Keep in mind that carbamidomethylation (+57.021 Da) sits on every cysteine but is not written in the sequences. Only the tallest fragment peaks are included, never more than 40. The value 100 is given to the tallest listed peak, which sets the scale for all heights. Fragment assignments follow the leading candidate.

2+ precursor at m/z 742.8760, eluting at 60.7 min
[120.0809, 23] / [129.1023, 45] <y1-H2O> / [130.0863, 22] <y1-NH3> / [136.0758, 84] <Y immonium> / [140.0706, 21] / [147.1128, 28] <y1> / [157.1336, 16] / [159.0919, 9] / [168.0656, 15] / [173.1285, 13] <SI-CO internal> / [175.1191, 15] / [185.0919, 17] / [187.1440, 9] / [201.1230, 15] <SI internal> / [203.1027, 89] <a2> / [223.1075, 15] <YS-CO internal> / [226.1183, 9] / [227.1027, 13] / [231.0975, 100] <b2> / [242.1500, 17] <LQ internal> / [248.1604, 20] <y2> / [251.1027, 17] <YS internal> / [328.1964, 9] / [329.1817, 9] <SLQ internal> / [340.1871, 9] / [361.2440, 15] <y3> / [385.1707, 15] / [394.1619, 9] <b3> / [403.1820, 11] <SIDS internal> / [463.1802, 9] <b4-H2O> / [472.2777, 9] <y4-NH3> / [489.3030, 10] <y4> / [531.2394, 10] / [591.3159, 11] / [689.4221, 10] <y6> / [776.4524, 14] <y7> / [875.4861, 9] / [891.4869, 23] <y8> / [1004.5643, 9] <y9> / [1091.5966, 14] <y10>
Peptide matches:
1. TEYSIDSSLQITK (confidence 99%)
Calculated mass: 1483.7406 Da | Precursor mass error: -2.1 ppm | Cleavages seen: 10 of 12 | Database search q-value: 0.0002 | Observed mass: 1483.737 Da | Stretches of unproven order: T1-E2, S8-L9

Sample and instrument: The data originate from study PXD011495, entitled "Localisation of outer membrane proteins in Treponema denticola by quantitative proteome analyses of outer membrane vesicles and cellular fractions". The biological material was derived from Treponema denticola ATCC 35405. The sample: strain: ATCC 35405. Enzymatic digestion was performed using trypsin. MS instrument: Q Exactive.